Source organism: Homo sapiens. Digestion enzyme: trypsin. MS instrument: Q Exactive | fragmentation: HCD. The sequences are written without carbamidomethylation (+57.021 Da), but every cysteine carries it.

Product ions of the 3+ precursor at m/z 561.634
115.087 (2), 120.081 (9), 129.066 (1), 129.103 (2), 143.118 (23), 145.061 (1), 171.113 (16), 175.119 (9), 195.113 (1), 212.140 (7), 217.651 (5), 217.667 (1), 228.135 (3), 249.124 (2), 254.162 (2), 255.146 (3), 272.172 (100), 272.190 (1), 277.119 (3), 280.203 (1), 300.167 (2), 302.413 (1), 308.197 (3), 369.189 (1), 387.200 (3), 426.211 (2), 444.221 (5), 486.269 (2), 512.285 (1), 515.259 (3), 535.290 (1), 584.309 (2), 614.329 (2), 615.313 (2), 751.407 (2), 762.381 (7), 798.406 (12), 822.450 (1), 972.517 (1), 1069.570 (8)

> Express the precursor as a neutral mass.
1681.880 Da = 3 × (m/z − 1.00728).

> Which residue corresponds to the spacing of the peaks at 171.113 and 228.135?
They sit 57.022 apart, and that matches glycine (G) (residue mass 57.021).

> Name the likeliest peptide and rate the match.
VAGSGK[GG]PPIFEVDPR
Est. probability: 99%

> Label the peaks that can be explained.
120.08 -> immonium F, 129.07 -> internal-AG, 143.12 -> a2, 145.06 -> internal-GS, 171.11 -> b2, 175.12 -> y1, 195.11 -> internal-PP, 228.14 -> b3, 249.12 -> internal-FE-CO, 254.16 -> y2-H2O, 255.15 -> y2-NH3, 272.17 -> y2, 277.12 -> internal-FE, 300.17 -> internal-GK[GG], 308.20 -> internal-PPI, 369.19 -> y3-H2O, 387.20 -> y3, 444.22 -> internal-GSGK[GG], 486.27 -> y4, 535.29 -> y9(2+), 584.31 -> internal-PPIFE, 614.33 -> b6, 615.31 -> y5, 762.38 -> y6, 972.52 -> y8, 1069.57 -> y9